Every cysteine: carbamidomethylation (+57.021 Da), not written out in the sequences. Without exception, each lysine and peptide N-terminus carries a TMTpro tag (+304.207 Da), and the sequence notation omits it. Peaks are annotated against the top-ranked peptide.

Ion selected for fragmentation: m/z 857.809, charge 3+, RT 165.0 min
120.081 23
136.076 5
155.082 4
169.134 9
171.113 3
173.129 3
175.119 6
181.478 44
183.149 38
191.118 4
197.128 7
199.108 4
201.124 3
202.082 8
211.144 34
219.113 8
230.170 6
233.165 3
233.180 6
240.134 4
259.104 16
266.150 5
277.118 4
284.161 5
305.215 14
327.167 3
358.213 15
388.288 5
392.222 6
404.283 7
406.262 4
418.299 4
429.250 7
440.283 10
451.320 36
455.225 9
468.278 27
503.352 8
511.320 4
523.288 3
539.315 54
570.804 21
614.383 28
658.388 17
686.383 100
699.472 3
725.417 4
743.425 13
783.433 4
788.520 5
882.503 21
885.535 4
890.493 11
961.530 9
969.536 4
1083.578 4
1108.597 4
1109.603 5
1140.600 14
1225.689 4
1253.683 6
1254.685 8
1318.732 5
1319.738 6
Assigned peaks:
451.320  y(1)+
614.383  y(2)+
743.425  y(3)+
890.493  y(4)+
961.530  y(5)+
1108.597  y(6)+
1318.732  y(8)+
468.278  b(1)+
539.315  b(2)+
686.383  b(3)+
783.433  b(4)+
882.503  b(5)+
969.536  b(6)+
1083.578  b(7)+
1140.600  b(8)+
1253.683  b(9)+
725.417  y(3)-H2O+
440.283  a(1)+
511.320  a(2)+
658.388  a(3)+
1225.689  a(9)+
169.134  int(PV-CO)
171.113  int(GL)
183.149  int(LP-CO)
191.118  int(AF-CO)
197.128  int(PV)
202.082  int(SN)
211.144  int(LP)
219.113  int(AF)
259.104  int(SNG)
266.150  int(PVS-H2O)
277.118  int(FE)
284.161  int(PVS)
358.213  int(PLF)
429.250  int(PLFA)
455.225  int(PVSNG)
120.081  immonium F
136.076  immonium Y
305.215  intact tag
1109.603  y(6)+ isotope
1254.685  b(9)+ isotope
1319.738  y(8)+ isotope
ID: YAFPVSNGLPLFAFEYK, probability 99%
Mods: only the fixed ones | Formula: C114[13C]14H185N21[15N]4O30 | Matched intensity: 79% | Bond coverage: 15 of 16 | Observed mass: 2570.405 Da | Residues whose order the peaks leave open: P10-L11

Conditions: Species in the dataset: Homo sapiens and Mus musculus. Urea lysis, reduction and alkylation, methanol-chloroform precipitation, Lys-C/trypsin digestion, TMTpro 16-plex labelling, high-pH reverse-phase fractionation into 20 pooled fractions, LC-MS/MS on an Orbitrap Eclipse. Experimental condition: run type: fraction series; material: hippocampus; tmt channels: wild type and Crbn knockout mice (4 each); fraction: 14. The protease used was trypsin. The fragmentation method was HCD, and the measurements were made on Orbitrap Eclipse.